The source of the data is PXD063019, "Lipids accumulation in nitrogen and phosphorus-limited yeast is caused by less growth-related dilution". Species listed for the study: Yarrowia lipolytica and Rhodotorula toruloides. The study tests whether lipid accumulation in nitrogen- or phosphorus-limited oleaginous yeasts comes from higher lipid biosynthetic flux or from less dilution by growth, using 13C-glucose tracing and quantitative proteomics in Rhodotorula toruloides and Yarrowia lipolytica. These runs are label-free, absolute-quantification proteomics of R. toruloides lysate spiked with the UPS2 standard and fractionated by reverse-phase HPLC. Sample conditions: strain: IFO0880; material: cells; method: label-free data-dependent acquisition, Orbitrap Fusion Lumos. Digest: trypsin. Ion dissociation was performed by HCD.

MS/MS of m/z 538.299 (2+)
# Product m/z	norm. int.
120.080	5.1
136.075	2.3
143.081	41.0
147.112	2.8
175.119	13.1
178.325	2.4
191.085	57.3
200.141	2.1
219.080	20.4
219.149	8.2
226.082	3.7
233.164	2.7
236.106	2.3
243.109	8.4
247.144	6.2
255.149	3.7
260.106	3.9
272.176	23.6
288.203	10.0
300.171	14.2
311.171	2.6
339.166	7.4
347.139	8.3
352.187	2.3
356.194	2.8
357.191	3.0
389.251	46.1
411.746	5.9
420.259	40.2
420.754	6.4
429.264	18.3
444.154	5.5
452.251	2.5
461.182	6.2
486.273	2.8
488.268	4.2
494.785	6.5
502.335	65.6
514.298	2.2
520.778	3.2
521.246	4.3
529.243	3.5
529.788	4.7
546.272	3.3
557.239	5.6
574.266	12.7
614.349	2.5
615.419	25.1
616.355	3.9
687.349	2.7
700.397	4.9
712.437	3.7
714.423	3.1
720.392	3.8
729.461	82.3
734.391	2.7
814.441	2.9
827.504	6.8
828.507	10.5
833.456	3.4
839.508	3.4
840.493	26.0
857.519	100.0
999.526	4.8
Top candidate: SMQNLLTLR (prob. 0.75) / SMQNLITLR (prob. 0.25)
Mass alone cannot separate the I and L versions.
Ions assigned (first sequence):
* 175.119 = y1
* 191.085 = a2
* 219.080 = b2
* 243.109 = internal QN
* 260.106 = internal MQ
* 288.203 = y2
* 347.139 = b3
* 356.194 = internal QNL
* 389.251 = y3
* 420.259 = y7-H2O²⁺
* 420.754 = y7-NH3²⁺
* 429.264 = y7²⁺
* 444.154 = b4-NH3
* 461.182 = b4
* 486.273 = y8-NH3²⁺
* 494.785 = y8²⁺
* 502.335 = y4
* 529.788 = precursor-NH3²⁺
* 546.272 = a5
* 557.239 = b5-NH3
* 574.266 = b5
* 615.419 = y5
* 687.349 = b6
* 712.437 = y6-NH3
* 729.461 = y6
* 839.508 = y7-H2O
* 840.493 = y7-NH3
* 857.519 = y7